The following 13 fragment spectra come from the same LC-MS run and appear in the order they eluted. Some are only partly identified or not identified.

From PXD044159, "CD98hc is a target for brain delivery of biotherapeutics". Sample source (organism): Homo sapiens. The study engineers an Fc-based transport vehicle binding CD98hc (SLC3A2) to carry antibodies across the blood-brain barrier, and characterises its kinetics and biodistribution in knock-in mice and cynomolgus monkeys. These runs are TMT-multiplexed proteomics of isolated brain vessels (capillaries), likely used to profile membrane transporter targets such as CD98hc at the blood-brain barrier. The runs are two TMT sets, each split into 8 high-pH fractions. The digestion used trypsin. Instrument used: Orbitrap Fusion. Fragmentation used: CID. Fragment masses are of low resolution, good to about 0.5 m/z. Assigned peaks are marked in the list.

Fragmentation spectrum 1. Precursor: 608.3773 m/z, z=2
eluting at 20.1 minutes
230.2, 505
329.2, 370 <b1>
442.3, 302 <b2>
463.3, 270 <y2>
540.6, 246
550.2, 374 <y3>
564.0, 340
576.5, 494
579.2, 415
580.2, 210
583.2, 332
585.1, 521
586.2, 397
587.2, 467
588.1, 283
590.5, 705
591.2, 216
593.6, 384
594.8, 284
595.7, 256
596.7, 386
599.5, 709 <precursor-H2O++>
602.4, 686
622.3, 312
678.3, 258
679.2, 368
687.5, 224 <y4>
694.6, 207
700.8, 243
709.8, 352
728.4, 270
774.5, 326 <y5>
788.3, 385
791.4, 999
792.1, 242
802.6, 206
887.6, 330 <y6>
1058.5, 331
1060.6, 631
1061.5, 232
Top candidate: [TMT6plex]-VLSHSSK[TMT6plex] (90%)

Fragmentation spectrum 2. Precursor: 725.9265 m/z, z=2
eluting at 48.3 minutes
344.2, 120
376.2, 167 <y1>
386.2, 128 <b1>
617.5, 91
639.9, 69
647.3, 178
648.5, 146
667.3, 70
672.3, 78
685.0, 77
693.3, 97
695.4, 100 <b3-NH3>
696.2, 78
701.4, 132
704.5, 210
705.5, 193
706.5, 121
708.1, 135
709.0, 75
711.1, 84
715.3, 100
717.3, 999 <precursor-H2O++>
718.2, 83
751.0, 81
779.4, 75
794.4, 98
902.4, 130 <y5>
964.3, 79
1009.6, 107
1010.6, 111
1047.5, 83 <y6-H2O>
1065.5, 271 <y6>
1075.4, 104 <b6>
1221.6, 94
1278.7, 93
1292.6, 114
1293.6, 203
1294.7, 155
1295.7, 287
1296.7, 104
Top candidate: [TMT6plex]-RYYYSIK[TMT6plex] (80%)

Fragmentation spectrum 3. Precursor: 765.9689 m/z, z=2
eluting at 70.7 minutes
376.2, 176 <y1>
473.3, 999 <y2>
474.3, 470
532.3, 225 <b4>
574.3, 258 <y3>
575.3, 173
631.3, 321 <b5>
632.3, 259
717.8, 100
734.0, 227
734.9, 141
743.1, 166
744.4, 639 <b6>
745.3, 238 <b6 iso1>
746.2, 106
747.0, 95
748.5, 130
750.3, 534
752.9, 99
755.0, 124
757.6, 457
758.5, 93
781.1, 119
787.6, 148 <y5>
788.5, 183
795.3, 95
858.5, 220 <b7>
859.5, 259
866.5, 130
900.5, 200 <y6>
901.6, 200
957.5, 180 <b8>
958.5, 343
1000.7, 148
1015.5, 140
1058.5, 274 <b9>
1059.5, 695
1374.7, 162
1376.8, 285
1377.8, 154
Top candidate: [TMT6plex]-GSSAVLNVTPK[TMT6plex] (99%)

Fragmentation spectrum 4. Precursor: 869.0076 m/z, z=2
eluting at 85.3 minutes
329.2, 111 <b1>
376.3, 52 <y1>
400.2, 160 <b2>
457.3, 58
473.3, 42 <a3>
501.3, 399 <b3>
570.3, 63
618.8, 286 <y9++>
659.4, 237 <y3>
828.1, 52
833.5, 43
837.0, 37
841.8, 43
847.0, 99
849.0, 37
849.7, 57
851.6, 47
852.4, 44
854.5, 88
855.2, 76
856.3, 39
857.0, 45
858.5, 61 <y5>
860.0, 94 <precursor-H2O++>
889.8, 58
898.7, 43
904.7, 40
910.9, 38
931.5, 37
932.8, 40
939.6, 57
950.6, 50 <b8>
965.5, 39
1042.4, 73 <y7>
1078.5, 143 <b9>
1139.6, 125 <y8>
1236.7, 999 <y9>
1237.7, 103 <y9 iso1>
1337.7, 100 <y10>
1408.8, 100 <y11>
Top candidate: [TMT6plex]-VATPPPSAQPWK[TMT6plex] (99%)

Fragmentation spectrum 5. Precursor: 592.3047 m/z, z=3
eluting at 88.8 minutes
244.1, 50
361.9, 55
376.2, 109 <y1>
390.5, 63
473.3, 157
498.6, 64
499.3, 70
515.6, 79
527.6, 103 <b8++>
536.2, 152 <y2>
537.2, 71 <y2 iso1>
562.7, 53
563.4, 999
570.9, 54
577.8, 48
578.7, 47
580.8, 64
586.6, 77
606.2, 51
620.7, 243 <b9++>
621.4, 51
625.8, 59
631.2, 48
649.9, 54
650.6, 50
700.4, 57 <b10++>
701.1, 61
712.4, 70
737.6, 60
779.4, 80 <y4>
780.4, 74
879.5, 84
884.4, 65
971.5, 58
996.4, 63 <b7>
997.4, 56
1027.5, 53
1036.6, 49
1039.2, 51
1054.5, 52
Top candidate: [TMT6plex]-TATGC[Carbamidomethyl]YIGWC[Carbamidomethyl]K[TMT6plex] (90%)

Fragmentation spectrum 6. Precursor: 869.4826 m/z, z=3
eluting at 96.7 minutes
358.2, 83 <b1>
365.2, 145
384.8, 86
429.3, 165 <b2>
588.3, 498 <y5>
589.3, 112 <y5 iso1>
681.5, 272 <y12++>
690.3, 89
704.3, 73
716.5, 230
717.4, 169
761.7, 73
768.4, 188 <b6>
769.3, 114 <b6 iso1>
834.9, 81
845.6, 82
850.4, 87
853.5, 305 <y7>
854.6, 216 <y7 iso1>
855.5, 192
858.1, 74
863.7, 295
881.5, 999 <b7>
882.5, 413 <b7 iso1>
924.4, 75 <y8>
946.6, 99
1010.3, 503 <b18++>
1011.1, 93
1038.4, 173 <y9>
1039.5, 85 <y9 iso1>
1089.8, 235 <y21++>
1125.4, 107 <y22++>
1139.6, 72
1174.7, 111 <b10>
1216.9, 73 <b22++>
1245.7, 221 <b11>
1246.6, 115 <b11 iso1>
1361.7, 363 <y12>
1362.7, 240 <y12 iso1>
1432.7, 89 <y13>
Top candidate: [TMT6plex]-QAPGQGLPPVAPILNAHQPSTQR (99%)

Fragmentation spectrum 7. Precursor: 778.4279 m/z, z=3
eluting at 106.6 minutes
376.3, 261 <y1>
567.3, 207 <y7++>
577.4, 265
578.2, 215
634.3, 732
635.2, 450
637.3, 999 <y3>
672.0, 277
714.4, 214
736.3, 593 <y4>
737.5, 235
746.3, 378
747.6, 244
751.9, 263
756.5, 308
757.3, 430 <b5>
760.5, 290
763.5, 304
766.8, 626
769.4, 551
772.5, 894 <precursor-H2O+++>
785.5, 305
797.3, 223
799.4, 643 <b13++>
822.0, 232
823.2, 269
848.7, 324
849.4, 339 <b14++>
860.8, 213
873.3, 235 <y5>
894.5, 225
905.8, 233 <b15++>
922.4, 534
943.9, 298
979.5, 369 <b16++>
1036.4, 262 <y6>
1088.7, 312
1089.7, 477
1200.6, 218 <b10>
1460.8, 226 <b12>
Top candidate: [TMT6plex]-VESLVNTNGGPYHVNFK[TMT6plex] (99%)

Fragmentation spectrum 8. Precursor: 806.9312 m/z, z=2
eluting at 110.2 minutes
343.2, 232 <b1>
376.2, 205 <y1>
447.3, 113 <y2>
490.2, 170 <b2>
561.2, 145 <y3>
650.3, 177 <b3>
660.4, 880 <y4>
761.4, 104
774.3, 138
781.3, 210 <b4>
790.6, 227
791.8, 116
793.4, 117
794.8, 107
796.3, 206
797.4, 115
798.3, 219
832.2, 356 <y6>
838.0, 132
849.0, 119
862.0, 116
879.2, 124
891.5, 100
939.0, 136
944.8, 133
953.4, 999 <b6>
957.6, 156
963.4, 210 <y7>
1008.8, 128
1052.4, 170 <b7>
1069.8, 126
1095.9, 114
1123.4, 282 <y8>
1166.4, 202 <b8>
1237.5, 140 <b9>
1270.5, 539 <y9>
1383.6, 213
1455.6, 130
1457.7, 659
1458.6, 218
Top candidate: [TMT6plex]-LFC[Carbamidomethyl]MGDVNAK[TMT6plex] (99%)

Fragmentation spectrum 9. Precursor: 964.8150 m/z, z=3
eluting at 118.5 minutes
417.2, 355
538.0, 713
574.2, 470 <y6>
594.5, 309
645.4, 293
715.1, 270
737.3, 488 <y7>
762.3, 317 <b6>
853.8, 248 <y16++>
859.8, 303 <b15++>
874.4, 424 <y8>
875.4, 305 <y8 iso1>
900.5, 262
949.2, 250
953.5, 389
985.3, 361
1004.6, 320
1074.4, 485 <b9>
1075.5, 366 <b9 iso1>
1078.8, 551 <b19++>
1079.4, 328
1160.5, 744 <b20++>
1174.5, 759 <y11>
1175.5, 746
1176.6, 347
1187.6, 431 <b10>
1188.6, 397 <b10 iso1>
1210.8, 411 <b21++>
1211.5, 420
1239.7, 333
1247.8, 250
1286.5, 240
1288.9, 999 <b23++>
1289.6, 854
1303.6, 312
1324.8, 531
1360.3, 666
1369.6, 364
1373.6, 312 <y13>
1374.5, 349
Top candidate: [TMT6plex]-AVGSSMAQLLTC[Carbamidomethyl]AAQGNEHYTGVAAR (90%)

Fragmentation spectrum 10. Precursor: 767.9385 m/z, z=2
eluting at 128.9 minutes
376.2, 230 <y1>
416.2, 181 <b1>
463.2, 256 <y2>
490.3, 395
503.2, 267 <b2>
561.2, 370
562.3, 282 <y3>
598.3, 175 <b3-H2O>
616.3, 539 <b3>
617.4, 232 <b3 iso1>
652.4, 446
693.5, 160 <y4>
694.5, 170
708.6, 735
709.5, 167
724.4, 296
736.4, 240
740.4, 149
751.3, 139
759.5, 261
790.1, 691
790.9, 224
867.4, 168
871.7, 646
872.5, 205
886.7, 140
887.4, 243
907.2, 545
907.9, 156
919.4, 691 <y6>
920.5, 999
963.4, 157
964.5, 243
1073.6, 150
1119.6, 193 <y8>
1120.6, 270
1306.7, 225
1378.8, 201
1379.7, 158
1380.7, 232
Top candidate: [TMT6plex]-WSLPEMVSK[TMT6plex] (99%)

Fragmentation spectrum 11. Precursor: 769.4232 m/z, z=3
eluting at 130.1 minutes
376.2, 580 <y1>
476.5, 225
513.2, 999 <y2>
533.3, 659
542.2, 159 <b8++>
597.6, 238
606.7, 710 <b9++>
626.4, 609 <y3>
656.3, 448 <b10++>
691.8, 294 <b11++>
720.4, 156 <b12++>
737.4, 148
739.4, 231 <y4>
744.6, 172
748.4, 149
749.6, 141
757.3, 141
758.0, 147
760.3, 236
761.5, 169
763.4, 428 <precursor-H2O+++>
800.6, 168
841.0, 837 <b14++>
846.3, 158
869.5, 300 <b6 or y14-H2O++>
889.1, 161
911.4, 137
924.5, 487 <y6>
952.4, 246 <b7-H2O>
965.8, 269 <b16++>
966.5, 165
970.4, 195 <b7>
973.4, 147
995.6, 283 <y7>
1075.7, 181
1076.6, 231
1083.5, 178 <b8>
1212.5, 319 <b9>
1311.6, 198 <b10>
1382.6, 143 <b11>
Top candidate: [TMT6plex]-SFSC[Carbamidomethyl]SATLEVAGQLIHK[TMT6plex] (99%)

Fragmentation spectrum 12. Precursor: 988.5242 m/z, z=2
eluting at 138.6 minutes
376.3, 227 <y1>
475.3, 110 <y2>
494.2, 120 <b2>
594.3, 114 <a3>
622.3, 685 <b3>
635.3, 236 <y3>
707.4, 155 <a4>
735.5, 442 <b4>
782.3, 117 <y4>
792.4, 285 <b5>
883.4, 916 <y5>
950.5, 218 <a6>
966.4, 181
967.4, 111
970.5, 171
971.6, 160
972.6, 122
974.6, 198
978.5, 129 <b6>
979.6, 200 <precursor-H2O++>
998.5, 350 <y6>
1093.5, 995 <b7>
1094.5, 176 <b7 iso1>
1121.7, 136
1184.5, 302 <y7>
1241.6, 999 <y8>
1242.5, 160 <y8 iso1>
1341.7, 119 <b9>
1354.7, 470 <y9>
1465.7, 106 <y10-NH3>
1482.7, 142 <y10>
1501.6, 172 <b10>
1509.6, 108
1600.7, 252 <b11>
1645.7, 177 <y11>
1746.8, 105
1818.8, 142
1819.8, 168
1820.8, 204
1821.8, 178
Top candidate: [TMT6plex]-TYQIGWDTFC[Carbamidomethyl]VK[TMT6plex] (99%)

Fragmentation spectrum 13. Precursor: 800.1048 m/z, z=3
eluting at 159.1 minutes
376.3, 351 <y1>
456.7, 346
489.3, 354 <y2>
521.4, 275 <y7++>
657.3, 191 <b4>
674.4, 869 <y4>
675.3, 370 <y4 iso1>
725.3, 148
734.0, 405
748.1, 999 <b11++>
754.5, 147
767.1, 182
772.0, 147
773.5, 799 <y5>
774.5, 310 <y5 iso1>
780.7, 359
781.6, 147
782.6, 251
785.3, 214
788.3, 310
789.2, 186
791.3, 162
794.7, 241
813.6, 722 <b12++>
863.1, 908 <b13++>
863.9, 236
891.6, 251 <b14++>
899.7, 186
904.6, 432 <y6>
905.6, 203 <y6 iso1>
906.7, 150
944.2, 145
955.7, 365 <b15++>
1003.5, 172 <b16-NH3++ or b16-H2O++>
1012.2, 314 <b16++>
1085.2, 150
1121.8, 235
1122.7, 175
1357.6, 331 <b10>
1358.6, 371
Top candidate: [TMT6plex]-ELGQTWANLDHMVGQLK[TMT6plex] (99%)